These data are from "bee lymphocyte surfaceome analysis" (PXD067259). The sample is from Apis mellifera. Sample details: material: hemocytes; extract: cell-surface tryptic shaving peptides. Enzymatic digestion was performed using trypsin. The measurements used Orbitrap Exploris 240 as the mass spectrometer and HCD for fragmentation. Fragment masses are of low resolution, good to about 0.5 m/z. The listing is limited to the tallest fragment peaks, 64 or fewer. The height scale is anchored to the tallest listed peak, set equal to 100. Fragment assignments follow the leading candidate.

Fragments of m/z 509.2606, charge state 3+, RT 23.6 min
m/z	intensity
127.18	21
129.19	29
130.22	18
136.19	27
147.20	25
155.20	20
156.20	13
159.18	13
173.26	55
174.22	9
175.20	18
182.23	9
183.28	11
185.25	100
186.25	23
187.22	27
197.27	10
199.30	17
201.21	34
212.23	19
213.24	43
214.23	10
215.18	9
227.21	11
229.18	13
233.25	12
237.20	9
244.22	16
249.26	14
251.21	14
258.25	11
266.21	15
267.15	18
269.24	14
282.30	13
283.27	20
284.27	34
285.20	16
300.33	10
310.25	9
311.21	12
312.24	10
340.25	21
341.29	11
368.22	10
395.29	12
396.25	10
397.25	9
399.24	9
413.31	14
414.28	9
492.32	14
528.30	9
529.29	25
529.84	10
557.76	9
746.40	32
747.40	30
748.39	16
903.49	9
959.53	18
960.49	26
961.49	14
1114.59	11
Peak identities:
- y1 +K, 147.20
- y2 +H, 284.27
- y4 +DE, 528.30
- y6 +SM, 746.40
- y9 +GGV, 959.53
- b2 +IV, 213.24
- b3 +S, 300.33
- y1-H2O, 129.19
- y2-H2O, 266.21
- b3-H2O, 282.30
- a2, 185.25
- b4-H2O or y3-H2O, 395.29
- y3 or b4, 413.31
Top hit: IVSLGPGGVSMDEHK - high
Explained intensity: 31% | Cleavages seen: 7 of 14 | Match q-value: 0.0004 | Source protein: Surfeit locus protein 4 homolog (552234, A0A7M7RBK1) | Species: Apis mellifera | Measured neutral mass: 1524.760 Da | Specificity: one end was not made by the enzyme | Order taken from the database: I1-V2, L4-P6, G7-V9, S10-M11, D12-E13